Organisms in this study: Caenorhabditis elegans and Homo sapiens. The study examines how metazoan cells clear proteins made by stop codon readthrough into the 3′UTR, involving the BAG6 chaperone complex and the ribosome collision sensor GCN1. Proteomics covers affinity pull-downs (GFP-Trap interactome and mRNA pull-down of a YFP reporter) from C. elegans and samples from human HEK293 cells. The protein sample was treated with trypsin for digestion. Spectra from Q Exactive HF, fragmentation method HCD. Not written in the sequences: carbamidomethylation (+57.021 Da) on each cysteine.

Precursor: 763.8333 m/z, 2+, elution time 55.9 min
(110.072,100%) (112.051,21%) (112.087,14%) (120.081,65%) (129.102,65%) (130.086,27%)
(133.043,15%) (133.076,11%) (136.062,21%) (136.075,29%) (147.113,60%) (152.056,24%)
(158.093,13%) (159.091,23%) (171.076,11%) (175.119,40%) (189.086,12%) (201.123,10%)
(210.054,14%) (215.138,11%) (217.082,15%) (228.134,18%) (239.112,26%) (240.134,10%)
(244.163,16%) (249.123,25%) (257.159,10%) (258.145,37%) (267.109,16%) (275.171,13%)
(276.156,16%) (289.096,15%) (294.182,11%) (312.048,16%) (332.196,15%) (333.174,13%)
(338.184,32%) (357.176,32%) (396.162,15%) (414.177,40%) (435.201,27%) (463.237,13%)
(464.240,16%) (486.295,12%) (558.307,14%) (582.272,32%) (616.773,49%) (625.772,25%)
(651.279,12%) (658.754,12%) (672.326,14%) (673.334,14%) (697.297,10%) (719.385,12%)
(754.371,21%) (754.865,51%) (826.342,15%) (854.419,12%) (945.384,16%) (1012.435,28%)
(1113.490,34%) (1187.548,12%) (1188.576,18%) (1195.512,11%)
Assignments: 147.113 (y1 +K); 275.171 (y2 +Q); 435.201 (y3 +C); 582.272 (y4 +F); 697.297 (y5 +D); 826.342 (y6 +E); 1012.435 (y8 +SV); 1113.490 (y9 +T); 625.772 (y10(2+) +H); 414.177 (b3 +FEH); 945.384 (b8); 129.102 (y1-H2O); 130.086 (y1-NH3); 257.159 (y2-H2O); 258.145 (y2-NH3); 616.773 (y10-H2O(2+)); 396.162 (b3-H2O); 249.123 (a2); 171.076 (internal TS-H2O); 189.086 (internal TS); 239.112 (internal HT); 267.109 (internal EH); 289.096 (internal CQ); 110.072 (imm H); 120.081 (imm F); 133.043 (imm C(cam))
Peptide: FEHTSVEDFCQK (confidence 99%)
PTMs: only the fixed ones
Chemical formula: C66H95N17O23S
Theoretical neutral mass: 1525.6507 Da
Mass error: +0.9 ppm
Share of listed intensity explained: 54%
Protein: Ubiquinone biosynthesis O-methyltransferase, mitochondrial (coq-3, O18235)
Location: 133-144